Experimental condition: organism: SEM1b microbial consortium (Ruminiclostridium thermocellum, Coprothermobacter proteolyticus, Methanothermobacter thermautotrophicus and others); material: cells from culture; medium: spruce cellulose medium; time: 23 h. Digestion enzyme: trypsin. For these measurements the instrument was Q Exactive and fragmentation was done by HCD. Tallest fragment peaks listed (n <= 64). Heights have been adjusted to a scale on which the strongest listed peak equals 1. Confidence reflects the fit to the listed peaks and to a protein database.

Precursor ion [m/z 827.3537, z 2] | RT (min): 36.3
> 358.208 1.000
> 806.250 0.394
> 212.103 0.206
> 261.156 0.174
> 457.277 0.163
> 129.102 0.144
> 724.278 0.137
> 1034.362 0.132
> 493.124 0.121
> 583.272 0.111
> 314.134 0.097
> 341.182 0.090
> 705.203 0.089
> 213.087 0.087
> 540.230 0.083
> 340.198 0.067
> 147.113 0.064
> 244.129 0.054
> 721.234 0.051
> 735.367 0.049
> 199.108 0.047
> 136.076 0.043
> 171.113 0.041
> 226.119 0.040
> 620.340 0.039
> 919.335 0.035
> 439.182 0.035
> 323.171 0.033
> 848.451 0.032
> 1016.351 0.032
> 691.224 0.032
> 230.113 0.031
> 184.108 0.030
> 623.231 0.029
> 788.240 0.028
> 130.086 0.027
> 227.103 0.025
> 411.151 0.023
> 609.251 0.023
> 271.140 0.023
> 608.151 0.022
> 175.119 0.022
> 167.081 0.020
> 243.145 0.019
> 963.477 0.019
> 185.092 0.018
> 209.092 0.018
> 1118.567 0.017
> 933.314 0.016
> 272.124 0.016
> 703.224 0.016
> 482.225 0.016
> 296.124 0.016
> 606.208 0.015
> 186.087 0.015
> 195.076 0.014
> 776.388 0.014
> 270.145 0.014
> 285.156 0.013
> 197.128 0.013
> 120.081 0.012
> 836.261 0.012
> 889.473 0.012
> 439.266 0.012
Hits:
1. TPDPEC[Trioxidation]DLDYVPNK | 90%
Mods: trioxidation on C6 | Formula: C69H104N16O29S | Calculated mass: 1652.6876 Da | Error: +3.2 ppm | Bond coverage: 11 of 13 | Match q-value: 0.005 | Protein: 3-oxoacyl-[acyl-carrier-protein] synthase 2 (Cthe_0932, A3DDY7) | Organism: Acetivibrio thermocellus | Order taken from the database: T1-P2, P4-E5
Assigned peaks:
- y3, 358.208
- b7, 806.250
- int PN, 212.103
- y2, 261.156
- y4, 457.277
- y1-18, 129.102
- b9, 1034.362
- int DPEC[Trioxidation], 493.124
- b3, 314.134
- y3-17, 341.182
- int PDPEC[Trioxidation]D, 705.203
- int PD, 213.087
- b5, 540.230
- y3-18, 340.198
- y1, 147.113
- y2-17, 244.129
- int PEC[Trioxidation]DLD, 721.234
- y6, 735.367
- b2, 199.108
- imm(Y), 136.076
- a2, 171.113
- y5, 620.340
- b8, 919.335
- int PDPE, 439.182
- y7, 848.451
- b9-18, 1016.351
- b6, 691.224
- int PN-28, 184.108
- b7-18, 788.240
- y1-17, 130.086
- int PE, 227.103
- y2-18, 243.145
- y8, 963.477
- int PD-28, 185.092
- int PE-18, 209.092
- b3-18, 296.124
- int PEC[Trioxidation]DL, 606.208
- int VP, 197.128
- y4-18, 439.266